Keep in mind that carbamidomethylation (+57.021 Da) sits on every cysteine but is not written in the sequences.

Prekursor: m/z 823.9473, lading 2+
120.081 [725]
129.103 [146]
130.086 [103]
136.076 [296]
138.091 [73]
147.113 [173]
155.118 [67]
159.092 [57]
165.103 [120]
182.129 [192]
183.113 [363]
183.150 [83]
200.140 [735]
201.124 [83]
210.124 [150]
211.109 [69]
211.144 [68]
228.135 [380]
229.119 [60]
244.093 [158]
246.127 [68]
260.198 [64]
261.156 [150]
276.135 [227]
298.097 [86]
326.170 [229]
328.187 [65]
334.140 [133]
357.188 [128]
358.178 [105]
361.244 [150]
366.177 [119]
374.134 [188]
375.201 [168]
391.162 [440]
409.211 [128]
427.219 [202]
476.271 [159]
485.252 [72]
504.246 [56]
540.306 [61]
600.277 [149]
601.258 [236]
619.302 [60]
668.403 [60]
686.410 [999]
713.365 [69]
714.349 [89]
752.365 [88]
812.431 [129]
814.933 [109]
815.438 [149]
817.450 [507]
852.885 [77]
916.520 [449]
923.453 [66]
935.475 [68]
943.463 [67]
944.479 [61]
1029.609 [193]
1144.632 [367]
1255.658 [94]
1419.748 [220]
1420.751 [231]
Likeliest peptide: QVFQDIVMPLDTLK, confident, 99%
Modifications: none; Chemical formula: C75H123N17O22S; Error: +3.1 ppm; Explained intensity: 79%; Cleavages seen: 11 of 13
Annotation:
120.081 [725] "imm. F"
129.103 [146] "y1-18"
130.086 [103] "y1-17"
136.076 [296] "?"
138.091 [73] "?"
147.113 [173] "y1"
155.118 [67] "?"
159.092 [57] "?"
165.103 [120] "?"
182.129 [192] "?"
183.113 [363] "?"
183.150 [83] "int(PL-28)"
200.140 [735] "a2"
201.124 [83] "int(DI-28)"
210.124 [150] "b2-18"
211.109 [69] "b2-17"
211.144 [68] "int(PL)"
228.135 [380] "b2"
229.119 [60] "int(DI)"
244.093 [158] "int(QD)"
246.127 [68] "?"
260.198 [64] "y2"
261.156 [150] "?"
276.135 [227] "int(FQ)"
298.097 [86] "?"
326.170 [229] "int(PLD)"
328.187 [65] "int(DIV)"
334.140 [133] "?"
357.188 [128] "b3-18"
358.178 [105] "b3-17"
361.244 [150] "y3"
366.177 [119] "?"
374.134 [188] "?"
375.201 [168] "b3"
391.162 [440] "int(FQD)"
409.211 [128] "?"
427.219 [202] "int(PLDT)"
476.271 [159] "y4"
485.252 [72] "b4-18"
504.246 [56] "int(FQDI)"
540.306 [61] "int(PLDTL)"
600.277 [149] "b5-18"
601.258 [236] "b5-17"
619.302 [60] "?"
668.403 [60] "y6-18"
686.410 [999] "y6"
713.365 [69] "b6-18"
714.349 [89] "b6-17"
752.365 [88] "?"
812.431 [129] "b7-18"
814.933 [109] "precursor-18^2+"
815.438 [149] "precursor-17^2+"
817.450 [507] "y7"
852.885 [77] "?"
916.520 [449] "y8"
923.453 [66] "?"
935.475 [68] "?"
943.463 [67] "b8-18"
944.479 [61] "?"
1029.609 [193] "y9"
1144.632 [367] "y10"
1255.658 [94] "y11-17"
1419.748 [220] "y12"
1420.751 [231] "y12 isotope"

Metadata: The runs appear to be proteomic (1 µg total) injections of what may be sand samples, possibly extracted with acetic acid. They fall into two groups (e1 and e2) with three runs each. Digested with trypsin. Fragmentation method: HCD.